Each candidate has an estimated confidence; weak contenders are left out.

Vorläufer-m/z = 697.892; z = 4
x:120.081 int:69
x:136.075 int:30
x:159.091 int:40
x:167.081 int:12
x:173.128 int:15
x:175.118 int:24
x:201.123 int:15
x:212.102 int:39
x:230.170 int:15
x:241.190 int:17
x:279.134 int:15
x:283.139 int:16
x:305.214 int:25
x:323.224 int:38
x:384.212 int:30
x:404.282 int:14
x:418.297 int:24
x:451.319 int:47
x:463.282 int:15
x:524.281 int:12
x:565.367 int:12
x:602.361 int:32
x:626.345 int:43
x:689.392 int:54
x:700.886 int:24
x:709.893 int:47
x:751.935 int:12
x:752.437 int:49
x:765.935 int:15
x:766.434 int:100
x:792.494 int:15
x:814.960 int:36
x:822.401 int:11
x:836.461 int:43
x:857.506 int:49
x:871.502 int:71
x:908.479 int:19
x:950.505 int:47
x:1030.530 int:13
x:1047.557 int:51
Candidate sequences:
1) (+304.21)-LLEGEESRISLPLPNFSSLNLR	90%
Cleavages seen: 10 of 21
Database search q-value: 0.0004
Protein match: Vimentin (VIM, P08670)
Location: 403-424
Organism: Homo sapiens
Neutral mass: 2787.539 Da
Peak annotations: 175.118: y1 | 602.361: y5 | 689.392: y6 | 836.461: y7 | 950.505: y8 | 1047.557: y9 | 524.281: y9(2+) | 418.297: b1 | 709.893: b10(2+) | 766.434: b11(2+) | 814.960: b12(2+) | 871.502: b13(2+) | 1030.530: y9-NH3 | 700.886: b10-H2O(2+) | 173.128: int IS-CO | 201.123: int IS | 212.102: int PN | 120.081: immonium F | 305.214: tag ion

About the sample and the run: Taxon: Homo sapiens. Cleavage enzyme: trypsin. MS instrument: Orbitrap Exploris 480 | fragmentation: HCD.